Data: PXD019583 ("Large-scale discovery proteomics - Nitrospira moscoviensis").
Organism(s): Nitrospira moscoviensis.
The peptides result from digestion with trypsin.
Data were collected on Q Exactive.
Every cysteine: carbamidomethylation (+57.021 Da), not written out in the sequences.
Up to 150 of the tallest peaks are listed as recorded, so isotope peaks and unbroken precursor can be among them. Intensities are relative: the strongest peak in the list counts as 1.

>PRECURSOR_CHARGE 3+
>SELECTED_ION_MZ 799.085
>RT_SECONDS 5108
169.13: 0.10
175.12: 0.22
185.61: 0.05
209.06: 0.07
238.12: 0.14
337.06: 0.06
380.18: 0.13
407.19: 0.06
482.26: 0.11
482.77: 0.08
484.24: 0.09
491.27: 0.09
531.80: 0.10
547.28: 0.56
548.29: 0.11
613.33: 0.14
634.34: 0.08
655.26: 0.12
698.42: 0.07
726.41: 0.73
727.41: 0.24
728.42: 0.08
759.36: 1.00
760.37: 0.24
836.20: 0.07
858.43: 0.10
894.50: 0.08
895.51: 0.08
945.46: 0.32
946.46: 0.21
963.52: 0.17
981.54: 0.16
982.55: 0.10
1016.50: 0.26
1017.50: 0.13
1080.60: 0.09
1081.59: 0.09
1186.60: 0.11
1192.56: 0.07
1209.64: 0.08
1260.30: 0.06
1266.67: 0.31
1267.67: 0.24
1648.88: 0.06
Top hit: DRVELLPASVEGLASVPDGTVDR (0.99)
Mods: none
Theoretical neutral mass: 2394.2391 Da
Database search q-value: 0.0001
Source protein: Uncharacterized protein (NITMOv2_4428, A0A0K2GIL4)
Position in protein: 151-173
Organism: Nitrospira moscoviensis
Measured neutral mass: 2394.233 Da
Fragment matches: 175.12 = y(1); 547.28 = y(5); 759.36 = y(7); 380.18 = y(7)++; 858.43 = y(8); 945.46 = y(9); 1016.50 = y(10); 1186.60 = y(12); 613.33 = b(5); 726.41 = b(6); 894.50 = b(8); 981.54 = b(9); 491.27 = b(9)++; 1080.60 = b(10); 1209.64 = b(11); 1266.67 = b(12); 963.52 = b(9)-H2O; 482.26 = b(9)-H2O++; 531.80 = b(10)-H2O++; 698.42 = a(6); 484.24 = int. PASVE; 482.77 = b(9)-H2O++ M+1; 548.29 = y(5) M+1; 727.41 = b(6) M+1; 728.42 = b(6) M+2; 760.37 = y(7) M+1; 895.51 = b(8) M+1; 946.46 = y(9) M+1; 982.55 = b(9) M+1; 1017.50 = y(10) M+1; 1081.59 = b(10) M+1; 1267.67 = b(12) M+1